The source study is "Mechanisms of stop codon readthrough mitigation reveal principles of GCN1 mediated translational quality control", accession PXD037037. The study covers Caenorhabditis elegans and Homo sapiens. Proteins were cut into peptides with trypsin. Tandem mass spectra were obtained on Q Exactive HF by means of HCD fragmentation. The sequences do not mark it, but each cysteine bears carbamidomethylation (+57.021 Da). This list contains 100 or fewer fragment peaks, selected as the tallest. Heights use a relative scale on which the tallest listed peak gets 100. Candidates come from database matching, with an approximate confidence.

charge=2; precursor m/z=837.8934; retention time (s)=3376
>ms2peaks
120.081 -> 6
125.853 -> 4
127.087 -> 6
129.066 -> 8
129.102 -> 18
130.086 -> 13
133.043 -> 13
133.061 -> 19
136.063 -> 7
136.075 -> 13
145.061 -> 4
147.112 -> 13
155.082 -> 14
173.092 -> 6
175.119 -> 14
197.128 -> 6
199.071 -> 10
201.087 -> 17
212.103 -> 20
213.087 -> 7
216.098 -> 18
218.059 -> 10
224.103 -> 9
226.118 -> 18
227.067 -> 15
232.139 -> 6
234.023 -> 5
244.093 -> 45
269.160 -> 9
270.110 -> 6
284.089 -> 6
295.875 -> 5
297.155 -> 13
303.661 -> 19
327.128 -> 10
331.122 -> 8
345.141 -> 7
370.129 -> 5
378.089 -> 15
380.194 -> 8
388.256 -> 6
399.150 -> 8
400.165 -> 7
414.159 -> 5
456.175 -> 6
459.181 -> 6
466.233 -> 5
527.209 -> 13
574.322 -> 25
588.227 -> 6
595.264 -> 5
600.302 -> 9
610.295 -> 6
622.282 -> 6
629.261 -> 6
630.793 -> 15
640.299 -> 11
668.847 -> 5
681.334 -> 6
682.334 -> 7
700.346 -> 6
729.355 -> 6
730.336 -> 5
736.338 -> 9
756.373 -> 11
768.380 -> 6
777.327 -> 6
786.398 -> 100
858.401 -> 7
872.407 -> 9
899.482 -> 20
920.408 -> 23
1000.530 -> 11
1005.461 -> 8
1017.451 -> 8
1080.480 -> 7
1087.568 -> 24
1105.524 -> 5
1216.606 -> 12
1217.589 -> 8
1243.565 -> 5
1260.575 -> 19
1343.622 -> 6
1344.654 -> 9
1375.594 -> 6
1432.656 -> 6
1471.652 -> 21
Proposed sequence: DQSGAESTIPDADQLK (very high, 99%)
Mods: none
Molecular formula: C68H111N19O30
Mass error: -1.3 ppm
Backbone bonds with an ion: 10 of 15
Species: Homo sapiens
Order not fixed by the main ion series: D1-Q2, G4-A5, P10-D11, A12-D13, Q14-L15
Peak identities: 129.102 y1-H2O, 130.086 y1-NH3, 147.112 y1, 216.098 a2, 227.067 b2-NH3, 244.093 b2, 331.122 b3, 345.141 internal SGAE, 370.129 b4-H2O, 388.256 y3, 399.150 internal PDAD, 459.181 b5, 527.209 internal PDADQ, 574.322 y5, 588.227 b6, 600.302 y11-NH3(2+), 768.380 y7-H2O, 786.398 y7, 899.482 y8, 1000.530 y9, 1087.568 y10, 1216.606 y11, 1344.654 y13